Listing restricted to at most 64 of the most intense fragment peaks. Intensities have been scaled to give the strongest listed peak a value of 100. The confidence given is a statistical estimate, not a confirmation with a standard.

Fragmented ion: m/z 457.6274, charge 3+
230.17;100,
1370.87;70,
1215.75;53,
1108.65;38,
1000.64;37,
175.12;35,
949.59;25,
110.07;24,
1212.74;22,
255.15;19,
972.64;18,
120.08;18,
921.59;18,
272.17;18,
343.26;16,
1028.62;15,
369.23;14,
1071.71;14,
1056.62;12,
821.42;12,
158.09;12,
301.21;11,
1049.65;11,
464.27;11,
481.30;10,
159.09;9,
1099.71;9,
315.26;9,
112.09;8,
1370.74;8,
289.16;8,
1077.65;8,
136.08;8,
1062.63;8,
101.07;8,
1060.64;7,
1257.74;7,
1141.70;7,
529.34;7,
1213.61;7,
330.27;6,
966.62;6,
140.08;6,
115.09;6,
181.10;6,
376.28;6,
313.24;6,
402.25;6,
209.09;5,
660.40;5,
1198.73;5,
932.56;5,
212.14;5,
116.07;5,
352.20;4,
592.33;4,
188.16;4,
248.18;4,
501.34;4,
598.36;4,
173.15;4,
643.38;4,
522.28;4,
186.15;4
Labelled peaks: 112.09 (imm R-NH3), 158.09 (y1-NH3), 159.09 (imm W), 175.12 (y1), 230.17 (whole tag), 255.15 (y2-NH3), 272.17 (y2), 315.26 (a1), 343.26 (b1), 501.34 (a2), 529.34 (b2), 643.38 (b3), 972.64 (a4), 1000.64 (b4), 1028.62 (y6), 1071.71 (a5), 1099.71 (b5), 1370.87 (precursor)
Best hit: [TMT6plex]-LWNK[TMT6plex]VPR [0.99]
Mods: a TMT 6/10/11-plex tag on the N-terminus and a TMT 6/10/11-plex tag on K4
Explained intensity: 47%
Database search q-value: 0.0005
Source protein: Pre-mRNA-splicing factor ATP-dependent RNA helicase DHX16 (DHX16, O60231)
Taxon: Homo sapiens
Precursor neutral mass: 1369.860 Da
Residues whose order the peaks leave open: none

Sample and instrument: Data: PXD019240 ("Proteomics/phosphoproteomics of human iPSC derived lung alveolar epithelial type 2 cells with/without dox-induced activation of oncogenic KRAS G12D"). The specimen is from Homo sapiens. Sample conditions: strain: iPSC line with NKX2-1 GFP and SFTPC tdTomato reporters; material: iPSC-derived alveolar epithelial type 2 cells; genotype: doxycycline-inducible KRAS G12D in AAVS1; extract: whole proteome; tmt mix: doxycycline vs vehicle. Proteins were cut into peptides with trypsin. Acquired on Q Exactive HF-X. Processing: isotope clusters collapsed and converted to charge 1; other peaks left as measured.